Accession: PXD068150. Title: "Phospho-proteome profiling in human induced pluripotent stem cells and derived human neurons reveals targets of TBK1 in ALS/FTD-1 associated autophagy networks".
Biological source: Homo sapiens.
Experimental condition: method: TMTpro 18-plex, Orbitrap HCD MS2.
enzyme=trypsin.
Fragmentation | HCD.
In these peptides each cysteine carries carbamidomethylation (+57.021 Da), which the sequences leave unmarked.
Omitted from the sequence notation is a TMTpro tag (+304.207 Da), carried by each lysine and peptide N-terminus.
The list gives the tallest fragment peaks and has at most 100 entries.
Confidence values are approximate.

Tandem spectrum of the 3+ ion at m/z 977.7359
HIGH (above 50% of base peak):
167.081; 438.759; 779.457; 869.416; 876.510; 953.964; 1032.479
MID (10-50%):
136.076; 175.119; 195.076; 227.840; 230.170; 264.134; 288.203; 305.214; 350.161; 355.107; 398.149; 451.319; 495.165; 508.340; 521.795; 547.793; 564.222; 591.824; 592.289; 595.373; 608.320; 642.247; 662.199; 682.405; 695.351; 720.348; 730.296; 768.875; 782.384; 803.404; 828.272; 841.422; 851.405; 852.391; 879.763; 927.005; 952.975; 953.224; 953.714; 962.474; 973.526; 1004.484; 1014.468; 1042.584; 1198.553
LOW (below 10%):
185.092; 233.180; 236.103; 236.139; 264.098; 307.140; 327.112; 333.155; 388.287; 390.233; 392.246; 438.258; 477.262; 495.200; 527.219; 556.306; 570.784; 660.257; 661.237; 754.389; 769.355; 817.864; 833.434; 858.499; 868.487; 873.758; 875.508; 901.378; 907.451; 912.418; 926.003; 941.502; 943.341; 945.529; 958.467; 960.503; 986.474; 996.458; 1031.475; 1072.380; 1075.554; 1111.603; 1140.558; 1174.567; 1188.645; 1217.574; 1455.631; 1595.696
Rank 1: STDSSSYPS[+79.9663]PCAS[+79.9663]PS[+79.9663]PPSSGK - high
Calculated monoisotopic mass: 2930.1981 Da
Error: -4.2 ppm
Explained intensity: 52%
Protein's organism: Homo sapiens
Observed mass: 2930.186 Da
Labelled peaks:
m/z 451.319: y1
m/z 508.340: y2
m/z 595.373: y3
m/z 682.405: y4
m/z 779.457: y5
m/z 390.233: y5(2+)
m/z 876.510: y6
m/z 438.759: y6(2+)
m/z 1140.558: y8
m/z 570.784: y8(2+)
m/z 392.246: b1
m/z 608.320: b3
m/z 695.351: b4
m/z 782.384: b5
m/z 869.416: b6
m/z 1032.479: b7
m/z 858.499: y6-18
m/z 945.529: y7-98
m/z 1042.584: y8-98
m/z 521.795: y8-98(2+)
m/z 769.355: y12-98(2+)
m/z 901.378: y14-98(2+)
m/z 851.405: b6-18
m/z 1014.468: b7-18
m/z 1198.553: b9-98
m/z 1455.631: b11-98
m/z 754.389: a5
m/z 841.422: a6
m/z 1004.484: a7
m/z 167.081: internal PS-18
m/z 185.092: internal PS
m/z 136.076: imm Y
m/z 305.214: intact tag